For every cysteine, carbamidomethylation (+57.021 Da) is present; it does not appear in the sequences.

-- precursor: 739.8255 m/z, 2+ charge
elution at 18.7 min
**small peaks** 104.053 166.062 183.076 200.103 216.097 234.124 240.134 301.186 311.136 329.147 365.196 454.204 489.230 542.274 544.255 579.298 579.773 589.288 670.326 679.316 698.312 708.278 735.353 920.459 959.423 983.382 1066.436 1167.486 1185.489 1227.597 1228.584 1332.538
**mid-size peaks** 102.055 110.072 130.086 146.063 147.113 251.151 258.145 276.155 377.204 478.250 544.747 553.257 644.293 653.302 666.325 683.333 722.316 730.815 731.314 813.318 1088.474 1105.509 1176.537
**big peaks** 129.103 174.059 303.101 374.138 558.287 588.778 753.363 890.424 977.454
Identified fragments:
  102.055 Imm-E
  104.053 Imm-M
  110.072 Imm-H
  129.103 y1-H2O
  130.086 y1-NH3
  146.063 a1
  147.113 y1
  174.059 b1
  200.103 AQ internal
  216.097 QS internal
  258.145 y2-H2O
  276.155 y2
  303.101 b2
  311.136 EAQ-H2O internal
  329.147 EAQ internal
  374.138 b3
  377.204 y3
  478.250 y4
  489.230 y9^2
  544.255 y10-H2O^2
  544.747 y10-NH3^2
  553.257 y10^2
  579.298 y5
  579.773 y11-H2O^2
  588.778 y11^2
  644.293 y12-H2O^2
  653.302 y12^2
  666.325 y6
  708.278 b6-H2O
  730.815 p-H2O^2
  731.314 p-NH3^2
  735.353 y7-H2O
  753.363 y7
  813.318 b7
  890.424 y8
  977.454 y9
  983.382 b9-H2O
  1088.474 y10-NH3
  1105.509 y10
  1176.537 y11
  1185.489 b11-H2O
  1332.538 b12
Top candidate: [Acetyl]-MEAQSHSSTTTEK
Confidence: 0.99
Also possible: none
Modifications: acetylation on the N-terminus | Molecular formula: C58H95N17O26S | Mass error: +0.6 ppm | Share of listed intensity explained: 83% | Backbone bonds with an ion: 12 of 12 | Protein match: Transcriptional activator GLI3 (GLI3, P10071) | Position in protein: 1-13 | Neutral mass: 1477.636 Da | Order taken from the database: none

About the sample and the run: Biological source: Homo sapiens. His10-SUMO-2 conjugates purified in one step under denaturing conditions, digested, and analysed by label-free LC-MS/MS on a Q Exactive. Digestion was done with trypsin. Precursors were fragmented using HCD.